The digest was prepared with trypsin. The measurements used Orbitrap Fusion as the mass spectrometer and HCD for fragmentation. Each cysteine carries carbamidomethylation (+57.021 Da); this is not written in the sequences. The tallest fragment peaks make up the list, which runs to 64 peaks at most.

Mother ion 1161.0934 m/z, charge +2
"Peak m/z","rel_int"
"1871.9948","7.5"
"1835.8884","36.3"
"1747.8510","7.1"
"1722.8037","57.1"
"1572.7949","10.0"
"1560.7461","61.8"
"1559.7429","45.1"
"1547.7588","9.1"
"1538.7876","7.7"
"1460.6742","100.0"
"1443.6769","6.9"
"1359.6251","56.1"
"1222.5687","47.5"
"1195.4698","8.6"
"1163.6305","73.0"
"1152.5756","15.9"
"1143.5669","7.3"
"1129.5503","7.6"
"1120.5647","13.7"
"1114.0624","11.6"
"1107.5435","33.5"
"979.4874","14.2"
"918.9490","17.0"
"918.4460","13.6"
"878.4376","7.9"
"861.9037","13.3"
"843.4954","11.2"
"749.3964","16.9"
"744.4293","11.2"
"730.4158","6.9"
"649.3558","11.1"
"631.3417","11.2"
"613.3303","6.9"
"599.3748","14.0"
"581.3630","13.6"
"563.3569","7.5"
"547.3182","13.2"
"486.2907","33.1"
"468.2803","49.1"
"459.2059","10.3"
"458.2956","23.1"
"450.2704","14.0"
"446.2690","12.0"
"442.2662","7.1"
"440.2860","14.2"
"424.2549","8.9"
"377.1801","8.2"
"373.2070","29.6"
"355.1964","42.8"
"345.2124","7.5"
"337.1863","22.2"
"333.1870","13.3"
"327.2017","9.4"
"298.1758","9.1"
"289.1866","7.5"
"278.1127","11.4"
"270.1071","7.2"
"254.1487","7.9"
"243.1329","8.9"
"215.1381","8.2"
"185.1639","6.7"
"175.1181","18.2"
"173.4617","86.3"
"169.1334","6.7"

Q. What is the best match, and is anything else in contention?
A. LGTTIIYVTHDQTEAMTLGTR - 99%

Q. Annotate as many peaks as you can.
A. y1 175.1181 | int TI 215.1381 | b3-H2O 254.1487 | y3 333.1870 | a4 345.2124 | b4-H2O 355.1964 | b4 373.2070 | y4 446.2690 | a5 458.2956 | b5-H2O 468.2803 | b5 486.2907 | y5 547.3182 | b6-H2O 581.3630 | b6 599.3748 | b7-H2O 744.4293 | y7 749.3964 | b8-H2O 843.4954 | y15²⁺ 861.9037 | y8 878.4376 | y16²⁺ 918.4460 | y16²⁺+i 918.9490 | y9 979.4874 | y10 1107.5435 | p-NH3²⁺ 1152.5756 | y11 1222.5687 | y12 1359.6251 | y13 1460.6742 | y14 1559.7429 | y14+i 1560.7461 | b14 1572.7949 | y15 1722.8037 | y16 1835.8884

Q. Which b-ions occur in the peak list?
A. b4, b5, b6 and b14.

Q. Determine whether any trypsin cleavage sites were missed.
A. No missed sites.